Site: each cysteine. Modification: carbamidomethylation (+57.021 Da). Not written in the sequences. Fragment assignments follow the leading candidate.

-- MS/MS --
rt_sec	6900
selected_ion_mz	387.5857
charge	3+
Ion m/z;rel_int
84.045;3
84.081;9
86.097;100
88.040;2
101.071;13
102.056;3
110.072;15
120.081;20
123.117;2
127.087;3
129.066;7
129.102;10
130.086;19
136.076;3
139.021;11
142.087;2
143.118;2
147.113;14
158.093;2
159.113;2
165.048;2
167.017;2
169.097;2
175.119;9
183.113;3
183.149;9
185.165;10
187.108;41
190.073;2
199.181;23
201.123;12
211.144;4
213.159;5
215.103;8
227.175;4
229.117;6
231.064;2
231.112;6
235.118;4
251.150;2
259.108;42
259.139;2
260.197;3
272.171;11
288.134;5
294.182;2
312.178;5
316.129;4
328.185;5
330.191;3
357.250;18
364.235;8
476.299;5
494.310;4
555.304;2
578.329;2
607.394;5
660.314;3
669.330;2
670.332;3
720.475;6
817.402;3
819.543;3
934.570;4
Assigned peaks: 147.113 is y1 +K; 260.197 is y2 +I; 357.250 is y3 +P; 494.310 is y4 +H; 607.394 is y5 +L; 720.475 is y6 +L; 819.543 is y7 +V; 934.570 is y8 +D; 227.175 is b2 +II; 129.102 is y1-H2O; 130.086 is y1-NH3; 476.299 is y4-H2O; 199.181 is a2; 328.185 is internal-IDV; 364.235 is internal-LLH; 84.081 is Imm-K-NH3; 86.097 is Imm-L/I; 88.040 is Imm-D; 110.072 is Imm-H
Matches:
#1 IIDVLLHPIK	99%
Modified residues: none
Calculated monoisotopic mass: 1159.7329 Da
Backbone bonds with an ion: 8 of 9
Protein: RING-type domain-containing protein (C56A3.4, Q18875)
Position in protein: 114-123
Organism: Caenorhabditis elegans
Stretches of unproven order: none

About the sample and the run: Species in the dataset: Caenorhabditis elegans and Homo sapiens. Digestion enzyme: trypsin. MS/MS on Q Exactive HF, fragmentation by HCD.